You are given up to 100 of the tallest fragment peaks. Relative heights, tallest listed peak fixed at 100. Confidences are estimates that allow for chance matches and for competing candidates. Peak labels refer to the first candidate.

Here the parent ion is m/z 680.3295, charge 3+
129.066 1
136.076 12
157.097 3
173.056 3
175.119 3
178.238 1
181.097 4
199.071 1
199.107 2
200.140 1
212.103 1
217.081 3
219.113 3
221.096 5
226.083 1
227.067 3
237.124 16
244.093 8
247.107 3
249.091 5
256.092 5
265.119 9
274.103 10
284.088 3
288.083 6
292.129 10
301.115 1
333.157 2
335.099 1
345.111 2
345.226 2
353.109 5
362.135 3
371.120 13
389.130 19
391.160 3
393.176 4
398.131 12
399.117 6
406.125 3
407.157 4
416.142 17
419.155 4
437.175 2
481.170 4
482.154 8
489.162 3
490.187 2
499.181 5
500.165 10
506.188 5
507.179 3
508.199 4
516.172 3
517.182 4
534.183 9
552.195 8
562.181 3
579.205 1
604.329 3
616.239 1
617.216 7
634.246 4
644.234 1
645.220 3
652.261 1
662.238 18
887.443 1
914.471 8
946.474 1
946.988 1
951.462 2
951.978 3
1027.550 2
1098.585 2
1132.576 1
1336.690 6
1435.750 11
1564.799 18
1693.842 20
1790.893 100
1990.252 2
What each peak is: 1790.893 [y15] | 1693.842 [y14] | 1564.799 [y13] | 136.076 [Imm-Y] | 1435.750 [y12] | 1336.690 [y11] | 249.091 [b2] | 221.096 [a2] | 604.329 [y10^2] | 175.119 [y1] | 345.226 [y3] | 946.474 [y16^2] | 887.443 [y15-17^2]
Leading candidate: M(ox)TPEEVEAYRTELEGIR (confidence 0.99)
Molecular formula: C86H139N23O32S | Theoretical neutral mass: 2037.9677 Da | Precursor error: -0.5 ppm | Share of listed intensity explained: 36% | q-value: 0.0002 | Measured neutral mass: 2037.967 Da | Residues whose order the peaks leave open: A8-E14, G15-I16

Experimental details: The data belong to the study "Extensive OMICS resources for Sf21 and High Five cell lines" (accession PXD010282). Organisms in this study: Spodoptera frugiperda and Trichoplusia ni. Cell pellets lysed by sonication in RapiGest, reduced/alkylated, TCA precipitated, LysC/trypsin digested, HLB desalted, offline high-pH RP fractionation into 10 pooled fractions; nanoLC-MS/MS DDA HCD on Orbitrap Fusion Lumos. Conditions of this sample: strain: High Five; material: cells; extract: tryptic peptides, high pH reversed-phase prefractionated; method: MaxQuant Andromeda peak list, HCD FTMS. Cleavage enzyme: trypsin. Fragments with a clear isotope pattern were recalculated as singly charged ions.